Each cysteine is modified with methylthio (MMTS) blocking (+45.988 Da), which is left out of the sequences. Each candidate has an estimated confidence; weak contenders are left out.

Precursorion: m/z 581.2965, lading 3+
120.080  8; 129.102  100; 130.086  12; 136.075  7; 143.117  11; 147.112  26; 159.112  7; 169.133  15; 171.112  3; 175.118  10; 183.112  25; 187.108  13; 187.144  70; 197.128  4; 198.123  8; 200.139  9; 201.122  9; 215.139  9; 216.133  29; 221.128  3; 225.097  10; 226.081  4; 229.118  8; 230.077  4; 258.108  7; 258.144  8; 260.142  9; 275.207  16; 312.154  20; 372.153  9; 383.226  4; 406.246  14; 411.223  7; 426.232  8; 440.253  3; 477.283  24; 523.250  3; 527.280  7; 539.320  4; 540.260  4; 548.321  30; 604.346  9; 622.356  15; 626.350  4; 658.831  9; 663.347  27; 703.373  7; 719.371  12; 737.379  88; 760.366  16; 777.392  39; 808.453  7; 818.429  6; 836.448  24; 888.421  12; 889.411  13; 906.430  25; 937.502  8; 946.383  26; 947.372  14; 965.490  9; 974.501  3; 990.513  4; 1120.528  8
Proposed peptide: (-17.03)-QVSKPVDVENDAAMKK
Posterior probability: 0.99
Alternatives: none close
Formula: C74H124N20O26S | Monoisotopic mass: 1740.8716 Da | Bond coverage: 11 of 15 | Taxon: Saccharomyces cerevisiae | Precursor neutral mass: 1740.868 Da | Order not shown by the fragments: Q1-K4, P5-V6
Fragment assignments: y1 = 147.112, y2 = 275.207, y3 = 406.246, y4 = 477.283, y5 = 548.321, y6 = 663.347, y7 = 777.392, y8 = 906.430, y10 = 1120.528, y12²⁺ = 658.831, b4 = 426.232, b6 = 622.356, b7 = 737.379, b8 = 836.448, b9 = 965.490, y1-H2O = 129.102, y1-NH3 = 130.086, y7-NH3 = 760.366, y8-H2O = 888.421, y8-NH3 = 889.411, b6-H2O = 604.346, b7-H2O = 719.371, a2 = 183.112, a8 = 808.453, a9 = 937.502, internal VS-CO = 159.112, internal PV-CO = 169.133, internal VS = 187.108, internal PV = 197.128, internal SK-H2O = 198.123, internal VE-CO = 201.122, internal SK = 216.133, internal VE = 229.118, internal ND = 230.077, internal DAA = 258.108, internal MK = 260.142, internal PVD = 312.154, internal PVDV = 411.223, internal PVDVE = 540.260

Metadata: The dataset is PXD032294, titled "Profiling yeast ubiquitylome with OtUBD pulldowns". The sample comes from Saccharomyces cerevisiae. Sample details: material: whole cell lysate, affinity pulldown eluate; medium: YPD; time: mid-exponential phase. Digestion: trypsin. Mass spectrometer: Q Exactive.